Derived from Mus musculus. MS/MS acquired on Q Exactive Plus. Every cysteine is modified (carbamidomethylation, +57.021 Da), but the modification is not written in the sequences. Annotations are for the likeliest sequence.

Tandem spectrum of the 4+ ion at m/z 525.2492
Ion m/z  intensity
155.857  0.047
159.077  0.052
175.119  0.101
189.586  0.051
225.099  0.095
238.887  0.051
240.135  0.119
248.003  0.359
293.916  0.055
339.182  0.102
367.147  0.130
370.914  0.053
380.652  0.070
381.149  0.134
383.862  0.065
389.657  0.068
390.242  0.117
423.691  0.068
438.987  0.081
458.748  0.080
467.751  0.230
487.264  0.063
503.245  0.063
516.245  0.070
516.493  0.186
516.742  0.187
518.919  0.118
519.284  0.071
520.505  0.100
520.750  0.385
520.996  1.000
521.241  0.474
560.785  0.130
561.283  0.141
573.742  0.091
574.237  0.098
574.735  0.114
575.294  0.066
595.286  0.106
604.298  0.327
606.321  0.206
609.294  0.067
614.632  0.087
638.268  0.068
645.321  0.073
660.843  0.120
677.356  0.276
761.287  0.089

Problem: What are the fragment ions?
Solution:
175.119,y(1) +R
390.242,y(3) +KS
519.284,y(4) +E
606.321,y(5) +S
677.356,y(6) +A
339.182,y(6)++
467.751,y(8)++ +EK
560.785,y(10)++ +AD
604.298,y(11)++ +S
660.843,y(12)++ +I
561.283,y(15)+++ +HSH
614.632,y(16)+++ +C
389.657,b(6)++
458.748,y(8)-H2O++
761.287,b(6)-NH3
380.652,b(6)-H2O++
573.742,b(10)-H2O++
574.237,b(10)-NH3++
638.268,b(11)-H2O++
520.750,p-H2O++++
520.996,p-NH3++++
159.077,internal SA
225.099,internal HS
521.241,p-NH3++++ iso1
574.735,b(10)-NH3++ iso1

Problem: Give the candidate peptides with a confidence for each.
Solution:
1. QQCHSHISADEKASEKSR, 0.99

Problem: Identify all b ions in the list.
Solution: b6.